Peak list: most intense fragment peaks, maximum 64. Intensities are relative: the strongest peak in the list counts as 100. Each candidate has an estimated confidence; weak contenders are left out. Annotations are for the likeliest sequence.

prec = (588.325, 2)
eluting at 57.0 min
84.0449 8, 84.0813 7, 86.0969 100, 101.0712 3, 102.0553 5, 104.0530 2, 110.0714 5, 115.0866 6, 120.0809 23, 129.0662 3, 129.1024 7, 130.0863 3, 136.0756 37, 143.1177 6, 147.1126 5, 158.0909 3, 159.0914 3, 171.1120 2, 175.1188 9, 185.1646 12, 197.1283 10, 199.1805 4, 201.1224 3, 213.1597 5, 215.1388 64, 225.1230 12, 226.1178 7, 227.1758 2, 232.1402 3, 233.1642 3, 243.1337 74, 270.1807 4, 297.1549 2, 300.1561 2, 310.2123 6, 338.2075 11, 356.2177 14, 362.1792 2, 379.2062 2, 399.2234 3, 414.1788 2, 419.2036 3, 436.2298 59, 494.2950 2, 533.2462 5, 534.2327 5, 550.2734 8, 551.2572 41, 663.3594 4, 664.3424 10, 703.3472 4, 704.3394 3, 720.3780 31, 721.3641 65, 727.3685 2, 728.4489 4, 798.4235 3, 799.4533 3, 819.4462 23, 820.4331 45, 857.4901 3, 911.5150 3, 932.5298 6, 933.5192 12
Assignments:
y1 +R 175.1188
y2 +G 232.1402
y3 +F 379.2062
y4 +G 436.2298
y5 +N[Deamidated] 551.2572
y6 +I 664.3424
y7 +G 721.3641
y8 +V 820.4331
y9 +I 933.5192
b2 +EL 243.1337
b3 +I 356.2177
y1-NH3 158.0909
y3-NH3 362.1792
y4-NH3 419.2036
y5-NH3 534.2327
y7-NH3 704.3394
b2-H2O 225.1230
b3-H2O 338.2075
b5-H2O 494.2950
a1 102.0553
a2 215.1388
int(GI-CO) 143.1177
int(GI) 171.1120
int(IV-CO) 185.1646
int(LI-CO) 199.1805
int(IV) 213.1597
int(LI) 227.1758
int(IVG) 270.1807
imm E-H2O 84.0449
imm L/I 86.0969
imm F 120.0809
Top hit: ELIVGIN[Deamidated]GFGR
Certainty: confident, 99%
Other possibilities: none
Mods: deamidation on N7 | Calculated mass: 1174.6346 Da | Matched intensity: 74% | Bonds covered: 9 of 10 | Taxon: Ovis aries | Measured neutral mass: 1174.635 Da | Stretches of unproven order: E1-L2

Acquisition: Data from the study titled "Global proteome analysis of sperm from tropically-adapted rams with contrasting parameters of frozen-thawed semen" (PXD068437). Sample species: Ovis aries. Sample conditions: strain: hair sheep. For digestion, trypsin was used. The peptides were measured on Q Exactive Plus.